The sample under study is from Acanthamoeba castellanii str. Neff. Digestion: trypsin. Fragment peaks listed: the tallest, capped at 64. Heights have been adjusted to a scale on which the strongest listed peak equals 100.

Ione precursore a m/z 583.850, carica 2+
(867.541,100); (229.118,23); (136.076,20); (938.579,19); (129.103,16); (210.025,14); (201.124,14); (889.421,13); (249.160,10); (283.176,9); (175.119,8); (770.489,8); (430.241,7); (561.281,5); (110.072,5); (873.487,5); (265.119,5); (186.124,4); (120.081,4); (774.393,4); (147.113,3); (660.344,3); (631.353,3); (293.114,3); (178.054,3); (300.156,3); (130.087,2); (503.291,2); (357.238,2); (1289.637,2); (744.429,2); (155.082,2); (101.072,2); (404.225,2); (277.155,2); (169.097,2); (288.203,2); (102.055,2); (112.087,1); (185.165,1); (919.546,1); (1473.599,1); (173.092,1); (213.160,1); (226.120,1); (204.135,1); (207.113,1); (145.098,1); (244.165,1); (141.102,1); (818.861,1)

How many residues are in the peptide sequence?
Residues: 11.

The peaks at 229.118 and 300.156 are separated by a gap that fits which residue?
Here the gap is 71.038, a match for alanine (A) with its residue mass of 71.037.

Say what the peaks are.
y1 +R: 175.119
y2 +L: 288.203
y6(2+): 357.238
y7 +G: 770.489
y8 +P: 867.541
y9 +A: 938.579
b2 +DL: 229.118
b3 +A: 300.156
a2: 201.124
internal AP-28: 141.102
internal PG: 155.082
internal AP: 169.097
internal GK: 186.124
internal APG: 226.120
internal PGK: 283.176
imm. R-17: 112.087

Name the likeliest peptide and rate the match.
DLAPGKPVTLR [99%]

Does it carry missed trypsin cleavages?
None.

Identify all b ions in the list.
b2 and b3.

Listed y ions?
y1, y2, y6, y7, y8 and y9.